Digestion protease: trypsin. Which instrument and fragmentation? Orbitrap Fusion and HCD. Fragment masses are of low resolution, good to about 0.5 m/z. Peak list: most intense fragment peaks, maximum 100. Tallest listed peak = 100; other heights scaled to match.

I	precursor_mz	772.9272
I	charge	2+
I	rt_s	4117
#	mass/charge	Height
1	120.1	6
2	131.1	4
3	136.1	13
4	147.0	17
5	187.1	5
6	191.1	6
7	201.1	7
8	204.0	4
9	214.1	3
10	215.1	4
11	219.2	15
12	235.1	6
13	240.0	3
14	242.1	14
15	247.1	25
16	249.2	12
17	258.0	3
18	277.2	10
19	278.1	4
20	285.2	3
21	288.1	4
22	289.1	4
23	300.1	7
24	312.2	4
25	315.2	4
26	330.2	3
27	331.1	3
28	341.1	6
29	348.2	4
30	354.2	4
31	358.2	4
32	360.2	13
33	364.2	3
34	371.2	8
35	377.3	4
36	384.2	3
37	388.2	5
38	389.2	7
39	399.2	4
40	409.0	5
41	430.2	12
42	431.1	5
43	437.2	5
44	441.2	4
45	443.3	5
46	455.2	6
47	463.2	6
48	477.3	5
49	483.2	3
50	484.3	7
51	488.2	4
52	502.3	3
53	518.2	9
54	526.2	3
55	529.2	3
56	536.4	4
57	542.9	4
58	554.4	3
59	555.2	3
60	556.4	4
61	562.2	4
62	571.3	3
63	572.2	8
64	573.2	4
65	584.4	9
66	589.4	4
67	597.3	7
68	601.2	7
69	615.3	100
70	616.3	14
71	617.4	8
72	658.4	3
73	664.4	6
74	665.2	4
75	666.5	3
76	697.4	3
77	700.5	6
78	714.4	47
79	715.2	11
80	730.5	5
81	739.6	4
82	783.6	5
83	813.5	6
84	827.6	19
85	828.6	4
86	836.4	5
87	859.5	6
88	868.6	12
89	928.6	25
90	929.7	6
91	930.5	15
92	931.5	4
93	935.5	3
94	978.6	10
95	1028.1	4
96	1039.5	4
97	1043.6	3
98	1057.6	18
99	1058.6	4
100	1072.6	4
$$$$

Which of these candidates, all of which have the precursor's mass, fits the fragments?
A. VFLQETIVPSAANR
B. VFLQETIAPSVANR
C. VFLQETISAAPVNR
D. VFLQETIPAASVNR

Candidate A, VFLQETIVPSAANR. b and y ions matched to peaks: 15 for A, 11 for B, 13 for C and 12 for D.

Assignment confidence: firm
Assignments: 120.1 is imm F | 219.2 is a2 | 247.1 is b2 | 289.1 is y2 | 360.2 is y3 or b3 | 488.2 is b4 | 518.2 is y5 | 584.4 is y11-H2O^2 | 589.4 is a5 | 615.3 is y6 | 616.3 is y6+i | 617.4 is b5 | 697.4 is y7-NH3 | 714.4 is y7 | 715.2 is y7+i | 813.5 is b7-H2O | 827.6 is y8 | 828.6 is y8+i | 928.6 is y9 | 929.7 is y9+i | 930.5 is b8 | 931.5 is b8+i | 1057.6 is y10 | 1058.6 is y10+i